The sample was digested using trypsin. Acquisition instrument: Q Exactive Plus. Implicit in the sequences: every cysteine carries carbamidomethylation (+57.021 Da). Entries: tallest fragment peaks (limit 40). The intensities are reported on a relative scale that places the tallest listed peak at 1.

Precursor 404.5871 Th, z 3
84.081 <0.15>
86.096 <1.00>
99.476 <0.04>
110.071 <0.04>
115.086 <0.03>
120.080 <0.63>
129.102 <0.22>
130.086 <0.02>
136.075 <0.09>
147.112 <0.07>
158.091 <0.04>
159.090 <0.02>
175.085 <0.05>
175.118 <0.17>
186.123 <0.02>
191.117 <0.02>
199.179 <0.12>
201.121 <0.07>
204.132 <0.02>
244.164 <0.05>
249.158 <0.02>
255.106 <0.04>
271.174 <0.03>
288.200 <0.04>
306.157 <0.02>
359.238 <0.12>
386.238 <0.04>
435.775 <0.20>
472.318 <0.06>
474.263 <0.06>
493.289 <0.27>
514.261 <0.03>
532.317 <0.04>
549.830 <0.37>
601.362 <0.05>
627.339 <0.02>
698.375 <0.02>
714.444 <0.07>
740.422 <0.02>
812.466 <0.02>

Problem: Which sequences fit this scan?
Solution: LLDRLEIALR
Assignment confidence: very strong

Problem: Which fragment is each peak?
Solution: 175.118 (y1+); 288.200 (y2+); 359.238 (y3+); 472.318 (y4+); 601.362 (y5+); 714.444 (y6+); 435.775 (y7++); 493.289 (y8++); 549.830 (y9++); 740.422 (b6+); 158.091 (y1-NH3+); 271.174 (y2-NH3+); 199.179 (a2+); 514.261 (int. DRLE); 86.096 (imm L/I)

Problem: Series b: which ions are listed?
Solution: b6.

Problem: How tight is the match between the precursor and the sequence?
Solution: The computed m/z is 404.5872; the error is therefore -0.2 ppm.